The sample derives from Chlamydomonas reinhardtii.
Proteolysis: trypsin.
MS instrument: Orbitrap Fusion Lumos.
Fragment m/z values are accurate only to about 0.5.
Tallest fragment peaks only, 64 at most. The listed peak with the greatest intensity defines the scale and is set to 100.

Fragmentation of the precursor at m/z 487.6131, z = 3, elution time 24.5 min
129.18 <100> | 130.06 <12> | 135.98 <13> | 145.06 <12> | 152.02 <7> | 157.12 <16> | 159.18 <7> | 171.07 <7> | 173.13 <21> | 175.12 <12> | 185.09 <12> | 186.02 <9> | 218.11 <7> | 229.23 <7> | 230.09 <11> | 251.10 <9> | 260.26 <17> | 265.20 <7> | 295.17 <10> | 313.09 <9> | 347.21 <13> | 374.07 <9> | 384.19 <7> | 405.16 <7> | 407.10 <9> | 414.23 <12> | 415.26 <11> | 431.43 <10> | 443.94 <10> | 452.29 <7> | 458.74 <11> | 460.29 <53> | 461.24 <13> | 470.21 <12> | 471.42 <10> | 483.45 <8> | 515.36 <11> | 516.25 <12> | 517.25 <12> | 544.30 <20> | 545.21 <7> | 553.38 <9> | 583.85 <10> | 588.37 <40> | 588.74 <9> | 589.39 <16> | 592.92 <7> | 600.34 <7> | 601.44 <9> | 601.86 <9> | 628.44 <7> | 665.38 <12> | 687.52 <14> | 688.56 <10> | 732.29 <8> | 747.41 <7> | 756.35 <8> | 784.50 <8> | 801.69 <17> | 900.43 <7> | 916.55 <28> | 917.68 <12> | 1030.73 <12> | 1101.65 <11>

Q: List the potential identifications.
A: MKTAIDNVKLTAR [99%]

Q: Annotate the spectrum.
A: 460.29 [y4], 588.37 [y5], 916.55 [y8], 260.26 [b2], 157.12 [y1-H2O], 687.52 [y6], 347.21 [y3], 461.24 [y4 isotope], 414.23 [b4-H2O], 917.68 [y8 isotope], 175.12 [y1], 665.38 [y12(2+)], 515.36 [y9(2+)], 458.74 [y8(2+)], 601.44 [y11(2+)], 784.50 [y7-NH3], 756.35 [b7-H2O], 229.23 [y2-NH3]

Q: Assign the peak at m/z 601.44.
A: You are looking at y11(2+) at m/z 601.44, which corresponds to the last 11 residues (TAIDNVKLTAR), charge 2+.

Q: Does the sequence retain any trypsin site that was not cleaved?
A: 2 skipped, after K2 and K9.